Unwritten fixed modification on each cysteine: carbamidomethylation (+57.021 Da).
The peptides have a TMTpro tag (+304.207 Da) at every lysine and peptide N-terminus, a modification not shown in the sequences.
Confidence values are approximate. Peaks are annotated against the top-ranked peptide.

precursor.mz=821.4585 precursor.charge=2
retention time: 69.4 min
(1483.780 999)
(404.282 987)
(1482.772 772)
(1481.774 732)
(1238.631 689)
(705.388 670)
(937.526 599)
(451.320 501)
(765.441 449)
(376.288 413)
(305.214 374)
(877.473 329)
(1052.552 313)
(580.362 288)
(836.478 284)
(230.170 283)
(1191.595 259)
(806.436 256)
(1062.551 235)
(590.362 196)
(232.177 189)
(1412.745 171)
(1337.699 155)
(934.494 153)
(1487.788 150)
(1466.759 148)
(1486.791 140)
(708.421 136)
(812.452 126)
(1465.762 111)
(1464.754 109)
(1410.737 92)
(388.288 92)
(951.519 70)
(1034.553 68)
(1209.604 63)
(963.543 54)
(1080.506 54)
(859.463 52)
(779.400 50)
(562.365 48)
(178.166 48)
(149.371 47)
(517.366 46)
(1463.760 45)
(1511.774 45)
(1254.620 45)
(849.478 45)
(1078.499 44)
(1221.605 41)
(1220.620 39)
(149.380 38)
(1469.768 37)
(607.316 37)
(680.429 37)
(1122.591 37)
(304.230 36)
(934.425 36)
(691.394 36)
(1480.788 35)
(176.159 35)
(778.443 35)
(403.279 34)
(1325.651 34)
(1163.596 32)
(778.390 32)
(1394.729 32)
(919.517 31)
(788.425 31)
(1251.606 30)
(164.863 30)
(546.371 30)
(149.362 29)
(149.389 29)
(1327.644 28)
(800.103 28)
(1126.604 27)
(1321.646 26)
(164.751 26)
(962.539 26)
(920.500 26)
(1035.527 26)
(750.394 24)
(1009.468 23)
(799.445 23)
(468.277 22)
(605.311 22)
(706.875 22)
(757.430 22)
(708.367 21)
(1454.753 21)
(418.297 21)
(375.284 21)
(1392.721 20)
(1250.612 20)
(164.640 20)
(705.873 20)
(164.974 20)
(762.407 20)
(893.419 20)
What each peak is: 451.320 is y1 +K; 580.362 is y2 +E; 708.421 is y3 +Q; 765.441 is y4 +G; 836.478 is y5 +A; 937.526 is y6 +T; 1052.552 is y7 +D; 1238.631 is y8 +W; 404.282 is b1 +V; 590.362 is b2 +W; 705.388 is b3 +D; 806.436 is b4 +T; 877.473 is b5 +A; 934.494 is b6 +G; 1062.551 is b7 +Q; 1191.595 is b8 +E; 691.394 is y3-NH3; 919.517 is y6-H2O; 920.500 is y6-NH3; 1035.527 is y7-NH3; 1220.620 is y8-H2O; 1221.605 is y8-NH3; 788.425 is b4-H2O; 859.463 is b5-H2O; 376.288 is a1; 562.365 is a2; 778.443 is a4; 849.478 is a5; 1034.553 is a7; 1163.596 is a8; 812.452 is precursor-H2O++; 305.214 is cleaved tag
Rank 1: VWDTAGQEK (confidence 99%)
PTMs: only the fixed ones
Chemical formula: C61[13C]14H118N14[15N]4O22
Calculated mass: 1640.9019 Da
Error: +0.3 ppm
Bonds covered: 8 of 8
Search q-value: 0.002
From protein: GTP-binding nuclear protein Ran (RAN, P62826)
Residues: 63-71
Protein's organism: Homo sapiens
Neutral mass: 1640.902 Da
Peptide ends: one end was not made by the enzyme

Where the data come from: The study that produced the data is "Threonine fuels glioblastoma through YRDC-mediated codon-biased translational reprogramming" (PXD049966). The biological material was derived from Homo sapiens. The study asks how threonine and the tRNA t6A-modifying enzyme YRDC support elevated translation in glioblastoma stem cells. Proteomes of patient-derived glioblastoma stem cells grown in control or threonine-altered medium were compared using multiplexed TMTpro labelling. Sample conditions: strain: GSC456; material: glioblastoma stem cells; health: glioblastoma; fraction: 04. Digested with trypsin. Acquired on Orbitrap Fusion Lumos with HCD.